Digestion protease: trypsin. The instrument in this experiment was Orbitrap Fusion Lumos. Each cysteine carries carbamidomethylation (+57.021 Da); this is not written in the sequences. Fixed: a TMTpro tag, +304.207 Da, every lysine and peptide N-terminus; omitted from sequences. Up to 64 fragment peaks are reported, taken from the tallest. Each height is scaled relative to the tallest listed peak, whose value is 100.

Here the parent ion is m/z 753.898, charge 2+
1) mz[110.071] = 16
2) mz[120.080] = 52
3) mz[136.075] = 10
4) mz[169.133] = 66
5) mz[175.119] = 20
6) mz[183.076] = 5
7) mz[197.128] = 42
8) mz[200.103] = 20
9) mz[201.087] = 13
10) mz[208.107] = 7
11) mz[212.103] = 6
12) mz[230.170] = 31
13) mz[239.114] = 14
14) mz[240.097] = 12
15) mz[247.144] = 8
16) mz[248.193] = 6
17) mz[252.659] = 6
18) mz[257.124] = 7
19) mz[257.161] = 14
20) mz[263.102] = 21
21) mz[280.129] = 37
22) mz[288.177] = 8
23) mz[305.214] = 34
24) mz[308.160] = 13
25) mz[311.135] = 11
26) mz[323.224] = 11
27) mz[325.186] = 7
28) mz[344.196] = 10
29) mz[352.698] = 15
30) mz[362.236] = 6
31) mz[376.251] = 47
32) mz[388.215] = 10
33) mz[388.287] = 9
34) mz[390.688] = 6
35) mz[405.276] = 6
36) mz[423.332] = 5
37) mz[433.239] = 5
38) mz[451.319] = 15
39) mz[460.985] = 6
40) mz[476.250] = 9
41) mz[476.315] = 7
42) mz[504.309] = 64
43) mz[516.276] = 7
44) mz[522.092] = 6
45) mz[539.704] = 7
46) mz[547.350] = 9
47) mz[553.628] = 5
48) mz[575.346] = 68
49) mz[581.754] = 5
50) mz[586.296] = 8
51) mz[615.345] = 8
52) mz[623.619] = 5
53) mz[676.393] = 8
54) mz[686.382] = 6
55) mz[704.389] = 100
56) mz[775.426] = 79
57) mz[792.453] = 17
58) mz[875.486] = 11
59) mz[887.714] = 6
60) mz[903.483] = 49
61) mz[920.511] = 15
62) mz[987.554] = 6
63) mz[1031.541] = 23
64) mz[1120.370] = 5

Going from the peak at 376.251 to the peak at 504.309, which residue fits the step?
Delta = 128.058; match: glutamine (Q) (residue mass 128.059).

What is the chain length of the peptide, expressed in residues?
Residue count: 11.

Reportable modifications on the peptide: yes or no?
Negative.

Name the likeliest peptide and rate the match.
AQAEAQQPVFN
Confidence: 0.99

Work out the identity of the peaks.
120.080 imm F
169.133 int(PV-CO)
183.076 int(AE-H2O)
197.128 int(PV)
200.103 int(QA)
201.087 int(AE)
247.144 int(VF)
257.124 int(QQ)
263.102 y2-NH3
280.129 y2
305.214 intact tag
325.186 int(QPV)
344.196 int(PVF)
376.251 b1
476.250 y4
476.315 a2
504.309 b2
547.350 a3
575.346 b3
676.393 a4
686.382 b4-H2O
704.389 b4
775.426 b5
875.486 a6
903.483 b6
1031.541 b7

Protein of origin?
Plectin (Plec, Q9QXS1), residues 1282 to 1292.

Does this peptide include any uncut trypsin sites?
None.

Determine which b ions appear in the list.
b1, b2, b3, b4, b5, b6 and b7.